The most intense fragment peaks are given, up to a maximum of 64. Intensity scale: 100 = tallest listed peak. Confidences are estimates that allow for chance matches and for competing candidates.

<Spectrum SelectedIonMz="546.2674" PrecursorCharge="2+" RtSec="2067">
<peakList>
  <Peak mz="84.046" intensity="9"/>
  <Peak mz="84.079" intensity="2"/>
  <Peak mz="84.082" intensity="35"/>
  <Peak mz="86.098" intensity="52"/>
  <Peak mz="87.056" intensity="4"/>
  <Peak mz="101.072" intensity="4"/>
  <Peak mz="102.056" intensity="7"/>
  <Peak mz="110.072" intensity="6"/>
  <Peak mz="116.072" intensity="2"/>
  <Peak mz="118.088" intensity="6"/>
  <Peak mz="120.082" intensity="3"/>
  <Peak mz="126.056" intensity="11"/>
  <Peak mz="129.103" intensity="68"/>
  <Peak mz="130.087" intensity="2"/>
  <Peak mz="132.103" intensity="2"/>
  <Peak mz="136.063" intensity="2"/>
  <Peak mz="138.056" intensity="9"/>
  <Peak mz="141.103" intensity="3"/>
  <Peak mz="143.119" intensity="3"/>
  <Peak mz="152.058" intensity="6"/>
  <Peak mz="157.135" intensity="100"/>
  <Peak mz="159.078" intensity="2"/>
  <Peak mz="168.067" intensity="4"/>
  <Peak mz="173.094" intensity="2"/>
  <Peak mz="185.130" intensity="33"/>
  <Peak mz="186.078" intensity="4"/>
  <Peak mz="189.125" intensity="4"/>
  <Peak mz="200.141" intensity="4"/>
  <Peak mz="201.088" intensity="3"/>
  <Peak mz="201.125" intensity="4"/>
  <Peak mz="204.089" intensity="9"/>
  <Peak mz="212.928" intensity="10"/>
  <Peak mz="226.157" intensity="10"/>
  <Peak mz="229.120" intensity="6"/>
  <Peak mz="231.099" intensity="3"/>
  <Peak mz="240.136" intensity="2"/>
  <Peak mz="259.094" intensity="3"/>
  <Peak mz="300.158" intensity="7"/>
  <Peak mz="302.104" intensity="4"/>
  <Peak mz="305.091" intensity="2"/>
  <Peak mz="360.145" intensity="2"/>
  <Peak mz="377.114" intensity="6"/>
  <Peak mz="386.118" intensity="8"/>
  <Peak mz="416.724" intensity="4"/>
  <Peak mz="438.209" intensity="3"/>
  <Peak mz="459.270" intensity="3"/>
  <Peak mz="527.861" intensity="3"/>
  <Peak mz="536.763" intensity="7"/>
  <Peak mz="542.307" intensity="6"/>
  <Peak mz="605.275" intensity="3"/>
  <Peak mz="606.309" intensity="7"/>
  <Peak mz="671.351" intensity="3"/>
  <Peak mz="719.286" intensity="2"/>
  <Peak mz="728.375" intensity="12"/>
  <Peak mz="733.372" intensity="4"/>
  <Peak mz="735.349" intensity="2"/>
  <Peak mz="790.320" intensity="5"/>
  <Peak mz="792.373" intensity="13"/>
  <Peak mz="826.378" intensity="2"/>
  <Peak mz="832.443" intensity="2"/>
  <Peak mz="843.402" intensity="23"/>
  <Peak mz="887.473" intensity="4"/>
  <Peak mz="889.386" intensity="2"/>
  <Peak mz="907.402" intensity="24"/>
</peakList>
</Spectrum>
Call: ALDGEM(ox)RNAV, 99%
PTMs: oxidation on M6 | Molecular formula: C43H74N14O17S | Calculated mass: 1090.5077 Da | Error: +11.5 ppm | Bond coverage: 7 of 9 | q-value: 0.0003 | Observed mass: 1090.520 Da | Order not shown by the fragments: A1-L2, R7-N8
Assignments: 84.05: immonium E-H2O | 86.10: immonium L/I | 87.06: immonium N | 102.06: immonium E | 118.09: y1 | 157.14: a2 | 185.13: b2 | 189.13: y2 | 201.13: int. LD-CO | 229.12: int. LD | 300.16: b3 | 302.10: int. DGE | 459.27: y4 | 542.31: y5-CH4SO | 606.31: y5 | 671.35: y6-CH4SO | 728.38: y7-CH4SO | 735.35: y6 | 792.37: y7 | 843.40: y8-CH4SO | 889.39: y8-H2O | 907.40: y8

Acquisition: Sample from Homo sapiens. Sample details: strain: HAP1; material: cultured cells; extract: HLA class I immunopeptides (W6/32 immunoprecipitation). A protease was not used on the sample before the peptides were measured. Fragment spectra were generated by HCD and measured on Q Exactive HF.